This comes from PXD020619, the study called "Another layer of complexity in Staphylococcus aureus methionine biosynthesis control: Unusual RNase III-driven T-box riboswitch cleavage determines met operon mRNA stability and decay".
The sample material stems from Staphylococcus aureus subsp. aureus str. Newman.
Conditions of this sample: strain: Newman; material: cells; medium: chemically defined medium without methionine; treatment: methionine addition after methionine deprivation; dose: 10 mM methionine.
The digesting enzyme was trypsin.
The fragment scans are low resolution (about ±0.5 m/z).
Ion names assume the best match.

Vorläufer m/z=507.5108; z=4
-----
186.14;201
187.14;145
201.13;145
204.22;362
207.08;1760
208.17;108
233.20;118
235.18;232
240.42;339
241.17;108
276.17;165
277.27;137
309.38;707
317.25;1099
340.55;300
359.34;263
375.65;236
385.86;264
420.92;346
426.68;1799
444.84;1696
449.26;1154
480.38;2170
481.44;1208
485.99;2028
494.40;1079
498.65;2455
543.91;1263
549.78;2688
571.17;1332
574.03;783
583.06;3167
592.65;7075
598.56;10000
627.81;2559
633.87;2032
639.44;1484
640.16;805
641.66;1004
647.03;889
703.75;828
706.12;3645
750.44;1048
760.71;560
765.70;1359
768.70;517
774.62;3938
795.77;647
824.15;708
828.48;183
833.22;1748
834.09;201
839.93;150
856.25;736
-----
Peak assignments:
y2-H2O 186.14
y2 204.22
a2 207.08
b2 235.18
y5 2+ 309.38
y3 317.25
b6 2+ 375.65
y4 480.38
b13 3+ 571.17
y9-H2O 2+ 574.03
y9 2+ 583.06
y14 3+ 598.56
b15 3+ 627.81
y10 2+ or b10-H2O 2+ 639.44
b11 2+ 706.12
b6 750.44
b12-H2O 2+ 765.70
y12 2+ 768.70
b12 2+ 774.62
y13-H2O 2+ 824.15
y13 2+ 833.22
b13 2+ 856.25
Best match: SFKEEEIYRIDHYLGK 99%
Modifications: none
Molecular formula: C93H139N23O28
Monoisotopic mass: 2026.0160 Da
Precursor error: -0.9 ppm
Matched intensity: 55%
Protein: Glucose-6-phosphate 1-dehydrogenase (zwf, A0A0H3KGM7)
Position in protein: 171-186
Protein's organism: Staphylococcus aureus
Residues the ladder does not order: S1-F2, Y8-D11